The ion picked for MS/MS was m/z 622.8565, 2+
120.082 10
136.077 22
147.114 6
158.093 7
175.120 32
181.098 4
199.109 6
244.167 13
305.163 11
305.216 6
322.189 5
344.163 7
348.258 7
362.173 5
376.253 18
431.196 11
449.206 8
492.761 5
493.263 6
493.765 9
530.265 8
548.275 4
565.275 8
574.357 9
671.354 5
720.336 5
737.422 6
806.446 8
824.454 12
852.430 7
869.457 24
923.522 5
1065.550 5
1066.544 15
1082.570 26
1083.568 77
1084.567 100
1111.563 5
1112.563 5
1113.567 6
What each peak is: 175.120 [y1 +R]; 322.189 [y2 +F]; 671.354 [y5 +YSV]; 869.457 [y7 +PT]; 376.253 [b1 +[+304.2071]-A]; 574.357 [b3 +PT]; 737.422 [b4 +Y]; 824.454 [b5 +S]; 923.522 [b6 +V]; 158.093 [y1-NH3]; 305.163 [y2-NH3]; 852.430 [y7-NH3]; 806.446 [b5-H2O]; 348.258 [a1]; 344.163 [int. PTY-H2O]; 362.173 [int. PTY]; 449.206 [int. PTYS]; 548.275 [int. PTYSV]; 120.082 [immonium F]; 136.077 [immonium Y]; 305.216 [whole tag]
Peptide candidates:
  [+304.2071]-APTYSVFR, probability 0.99
Mods: a TMTpro tag on the N-terminus
Precursor mass error: +7.9 ppm
Cleavages seen: 6 of 7
Protein match: Disks large-associated protein 3 (Dlgap3, Q6PFD5)
Protein positions: 720-727
Protein's organism: Mus musculus
Neutral mass: 1243.698 Da
Order not shown by the fragments: P2-T3

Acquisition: Taxonomy: Mus musculus. Conditions of this sample: run type: fraction series; material: hippocampus; fraction: 1. Proteins were subjected to digestion with trypsin. For these measurements the instrument was Orbitrap Exploris 480 and fragmentation was done by HCD.